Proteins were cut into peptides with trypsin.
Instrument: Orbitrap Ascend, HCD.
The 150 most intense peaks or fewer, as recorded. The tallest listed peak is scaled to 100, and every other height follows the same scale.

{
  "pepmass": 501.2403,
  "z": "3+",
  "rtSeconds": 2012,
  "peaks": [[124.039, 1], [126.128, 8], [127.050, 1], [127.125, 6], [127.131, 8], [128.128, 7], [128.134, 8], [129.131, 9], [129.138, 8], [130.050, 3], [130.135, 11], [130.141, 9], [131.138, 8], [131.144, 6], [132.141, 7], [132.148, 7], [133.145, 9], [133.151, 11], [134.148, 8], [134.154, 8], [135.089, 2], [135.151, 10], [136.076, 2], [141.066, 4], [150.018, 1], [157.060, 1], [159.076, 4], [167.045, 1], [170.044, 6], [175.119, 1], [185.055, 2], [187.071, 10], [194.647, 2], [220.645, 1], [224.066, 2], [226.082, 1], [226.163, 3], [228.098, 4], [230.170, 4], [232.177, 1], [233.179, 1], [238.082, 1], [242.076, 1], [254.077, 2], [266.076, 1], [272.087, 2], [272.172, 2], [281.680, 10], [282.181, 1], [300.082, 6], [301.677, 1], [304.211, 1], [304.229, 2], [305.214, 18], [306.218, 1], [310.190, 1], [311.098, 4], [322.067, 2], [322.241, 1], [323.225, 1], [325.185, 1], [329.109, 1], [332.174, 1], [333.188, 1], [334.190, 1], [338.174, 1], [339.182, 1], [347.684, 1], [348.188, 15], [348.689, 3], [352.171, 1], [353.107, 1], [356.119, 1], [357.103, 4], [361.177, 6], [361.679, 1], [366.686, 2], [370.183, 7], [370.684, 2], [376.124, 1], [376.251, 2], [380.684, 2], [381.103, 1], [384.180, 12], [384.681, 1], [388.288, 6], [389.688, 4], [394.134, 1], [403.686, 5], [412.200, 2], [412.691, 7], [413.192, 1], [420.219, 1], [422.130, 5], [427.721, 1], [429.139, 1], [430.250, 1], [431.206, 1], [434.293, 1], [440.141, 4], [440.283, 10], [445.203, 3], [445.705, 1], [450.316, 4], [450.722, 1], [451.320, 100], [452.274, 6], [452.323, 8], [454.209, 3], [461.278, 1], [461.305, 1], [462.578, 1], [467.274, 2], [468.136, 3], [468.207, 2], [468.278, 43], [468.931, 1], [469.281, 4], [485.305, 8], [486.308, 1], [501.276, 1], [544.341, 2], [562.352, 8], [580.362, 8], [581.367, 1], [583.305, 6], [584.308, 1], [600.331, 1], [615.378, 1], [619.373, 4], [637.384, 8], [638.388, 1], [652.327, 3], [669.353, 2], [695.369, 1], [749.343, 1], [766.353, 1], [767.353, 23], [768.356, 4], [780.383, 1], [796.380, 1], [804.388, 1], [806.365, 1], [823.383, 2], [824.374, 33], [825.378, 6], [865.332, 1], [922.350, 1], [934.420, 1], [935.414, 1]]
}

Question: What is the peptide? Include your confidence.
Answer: (tmtpro)-YDS(ph)DGEK(tmtpro) - 99%

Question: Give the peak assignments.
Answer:
ion	m/z
reporter	126.128
reporter	127.125
reporter	127.131
reporter	128.128
reporter	128.134
reporter	129.131
reporter	129.138
reporter	130.135
reporter	130.141
reporter	131.138
reporter	131.144
reporter	132.141
reporter	132.148
reporter	133.145
reporter	133.151
reporter	134.148
reporter	134.154
reporter	135.151
imm Y	136.076
internal GE-CO	159.076
internal GE	187.071
y1^2+	226.163
y2-H2O^2+	281.680
y2-H2O^2+ isotope	282.181
intact tag	305.214
intact tag isotope	306.218
y3-H2O^2+	310.190
y1-NH3	434.293
a1	440.283
y1	451.320
y1 isotope	452.323
b1	468.278
b1 isotope	469.281
y2-H2O	562.352
y2	580.362
y2 isotope	581.367
b2	583.305
b2 isotope	584.308
y3-H2O	619.373
y3	637.384
y3 isotope	638.388
b3-H3PO4	652.327
b4-H3PO4	767.353
b4-H3PO4 isotope	768.356
b5-H3PO4	824.374
b5-H3PO4 isotope	825.378
b4	865.332
b5	922.350

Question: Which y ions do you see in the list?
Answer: y1, y2 and y3.

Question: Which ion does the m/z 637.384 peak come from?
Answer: The annotation at m/z 637.384 is y3, which stands for the last 3 residues (GEK), charge 1+.